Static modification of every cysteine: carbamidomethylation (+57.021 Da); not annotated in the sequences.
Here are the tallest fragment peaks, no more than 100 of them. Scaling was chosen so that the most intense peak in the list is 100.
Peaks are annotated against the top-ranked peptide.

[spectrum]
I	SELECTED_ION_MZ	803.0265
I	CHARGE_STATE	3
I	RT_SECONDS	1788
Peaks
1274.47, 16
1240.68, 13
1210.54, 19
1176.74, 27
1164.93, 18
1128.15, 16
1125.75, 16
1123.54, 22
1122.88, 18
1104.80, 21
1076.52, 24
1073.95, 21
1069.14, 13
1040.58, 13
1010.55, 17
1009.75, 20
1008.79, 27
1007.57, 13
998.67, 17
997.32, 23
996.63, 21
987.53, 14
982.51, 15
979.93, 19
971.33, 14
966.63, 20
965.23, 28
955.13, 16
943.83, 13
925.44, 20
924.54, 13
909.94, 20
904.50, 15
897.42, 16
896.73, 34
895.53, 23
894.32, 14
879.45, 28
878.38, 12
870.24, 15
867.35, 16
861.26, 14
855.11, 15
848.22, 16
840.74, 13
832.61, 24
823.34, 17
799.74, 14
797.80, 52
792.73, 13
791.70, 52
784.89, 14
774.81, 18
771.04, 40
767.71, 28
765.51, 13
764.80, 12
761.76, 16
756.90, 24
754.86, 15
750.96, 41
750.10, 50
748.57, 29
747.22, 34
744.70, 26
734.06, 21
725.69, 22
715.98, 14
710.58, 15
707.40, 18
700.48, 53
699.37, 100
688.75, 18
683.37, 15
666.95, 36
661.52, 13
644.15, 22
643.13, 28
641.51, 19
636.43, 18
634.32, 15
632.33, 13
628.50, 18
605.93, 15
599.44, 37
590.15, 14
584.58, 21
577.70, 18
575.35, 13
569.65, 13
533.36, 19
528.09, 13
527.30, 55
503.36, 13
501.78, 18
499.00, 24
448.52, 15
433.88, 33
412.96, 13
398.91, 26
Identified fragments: 750.10 = y6, 879.45 = y7, 1123.54 = y9, 1210.54 = y10, 605.93 = y10++, 756.90 = y13++, 855.11 = y15++, 699.37 = b6, 398.91 = b7++, 895.53 = b8, 996.63 = b9, 499.00 = b9++, 599.44 = b11++, 643.13 = b12++, 966.63 = b17++
Proposed peptide: RPTETNPVTSNSDEECNETVK, secure
Modified residues: only the fixed ones
Elemental formula: C95H155N29O42S
Bonds covered: 9 of 20
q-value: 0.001
Protein match: Transcriptional regulator ATRX (ATRX, P46100)
Location: 666-686
Precursor neutral mass: 2406.058 Da

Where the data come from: Organism: Homo sapiens. Sample details: strain: HEK293 Flp-In T-REx; material: centrosome-nucleus complexes; extract: streptavidin pull-down (BioID). Peptides were produced with trypsin as the protease. Which instrument and fragmentation? Orbitrap Fusion and CID. Expect fragment mass errors of up to 0.5 m/z.